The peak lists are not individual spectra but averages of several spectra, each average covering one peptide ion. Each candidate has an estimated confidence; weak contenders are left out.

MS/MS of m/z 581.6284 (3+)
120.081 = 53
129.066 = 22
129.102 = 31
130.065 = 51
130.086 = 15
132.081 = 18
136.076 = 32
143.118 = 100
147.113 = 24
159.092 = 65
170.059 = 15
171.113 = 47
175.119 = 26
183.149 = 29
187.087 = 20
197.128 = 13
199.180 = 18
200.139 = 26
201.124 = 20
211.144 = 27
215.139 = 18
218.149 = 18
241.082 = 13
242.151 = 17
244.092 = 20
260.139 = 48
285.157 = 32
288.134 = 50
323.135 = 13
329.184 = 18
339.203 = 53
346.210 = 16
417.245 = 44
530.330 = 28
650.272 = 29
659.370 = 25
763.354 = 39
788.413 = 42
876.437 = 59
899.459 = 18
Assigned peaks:
y1 +K 147.113
y2 +A 218.149
y3 +Q 346.210
y4 +A 417.245
y5 +L 530.330
y6 +E 659.370
y7 +E 788.413
b2 +GL 171.113
b3 +N 285.157
y1-H2O 129.102
y1-NH3 130.086
y2-H2O 200.139
y2-NH3 201.124
y3-NH3 329.184
a2 143.118
int. EN 244.092
imm W 159.092
Peptide call: GLNLENWQEELAQAK
Estimated confidence: near certain
Could also be: n/a
Modified residues: none
Molecular formula: C76H119N21O26
Residues the ladder does not order: G1-L2, L4-Q8

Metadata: Sample species: Escherichia coli. Fragmentation = HCD.